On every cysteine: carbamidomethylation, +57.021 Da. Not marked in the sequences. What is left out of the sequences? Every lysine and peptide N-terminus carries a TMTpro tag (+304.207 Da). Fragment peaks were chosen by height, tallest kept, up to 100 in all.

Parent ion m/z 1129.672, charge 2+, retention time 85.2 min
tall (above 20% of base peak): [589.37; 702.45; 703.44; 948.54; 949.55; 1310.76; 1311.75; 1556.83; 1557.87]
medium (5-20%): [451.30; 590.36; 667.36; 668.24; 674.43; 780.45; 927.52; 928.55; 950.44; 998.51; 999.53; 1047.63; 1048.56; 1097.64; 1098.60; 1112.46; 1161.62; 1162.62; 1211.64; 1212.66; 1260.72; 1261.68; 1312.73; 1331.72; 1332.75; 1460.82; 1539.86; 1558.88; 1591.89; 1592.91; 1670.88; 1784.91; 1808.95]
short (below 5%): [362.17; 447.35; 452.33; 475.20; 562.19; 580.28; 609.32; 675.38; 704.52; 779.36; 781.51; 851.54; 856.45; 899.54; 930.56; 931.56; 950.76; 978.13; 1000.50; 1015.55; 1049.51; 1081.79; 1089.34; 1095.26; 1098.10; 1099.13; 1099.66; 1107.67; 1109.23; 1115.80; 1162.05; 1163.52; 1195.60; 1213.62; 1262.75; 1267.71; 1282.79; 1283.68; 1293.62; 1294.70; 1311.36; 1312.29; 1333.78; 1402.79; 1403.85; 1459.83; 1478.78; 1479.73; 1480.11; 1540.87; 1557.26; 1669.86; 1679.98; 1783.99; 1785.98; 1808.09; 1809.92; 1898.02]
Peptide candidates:
1) GINLPGAAVNVPALSEK (confident)
Modifications: only the fixed ones
Elemental formula: C89[13C]14H174N22[15N]4O29
Explained intensity: 56%
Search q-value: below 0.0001
Source protein: Pyruvate kinase (KY5_5549c, A0A291QGB3)
Protein positions: 155-171
Neutral mass: 2257.329 Da
Order taken from the database: none
Explained peaks: y1 at 451.30 | y2 at 580.28 | y3 at 667.36 | y4 at 780.45 | y5 at 851.54 | y6 at 948.54 | y7 at 1047.63 | y8 at 1161.62 | y9 at 1260.72 | y10 at 1331.72 | y11 at 1402.79 | y12 at 1459.83 | y13 at 1556.83 | y14 at 1669.86 | y15 at 1783.99 | b1 at 362.17 | b2 at 475.20 | b3 at 589.37 | b4 at 702.45 | b6 at 856.45 | b7 at 927.52 | b8 at 998.51 | b9 at 1097.64 | b10 at 1211.64 | b11 at 1310.76 | b13 at 1478.78 | b14 at 1591.89 | b16 at 1808.09 | y6-H2O at 930.56 | y13-NH3 at 1539.86 | b11-NH3 at 1293.62 | b13-H2O at 1460.82 | a2 at 447.35 | a4 at 674.43 | a7 at 899.54 | y1 iso1 at 452.33 | b3 iso1 at 590.36 | b4 iso1 at 703.44 | b7 iso1 at 928.55 | y6 iso1 at 949.55 | b8 iso1 at 999.53 | b11-NH3 iso1 at 1294.70 | y13-NH3 iso1 at 1540.87

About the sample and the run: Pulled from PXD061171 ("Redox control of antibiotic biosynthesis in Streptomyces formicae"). Sample from Streptomyces formicae. Sample conditions: material: whole-cell biomass; medium: SFM agar; time: 5 days growth. Digest: trypsin. Fragmentation was carried out by CID, with Orbitrap Eclipse as the instrument. Low-resolution MS/MS; allow 0.5 m/z on fragment masses.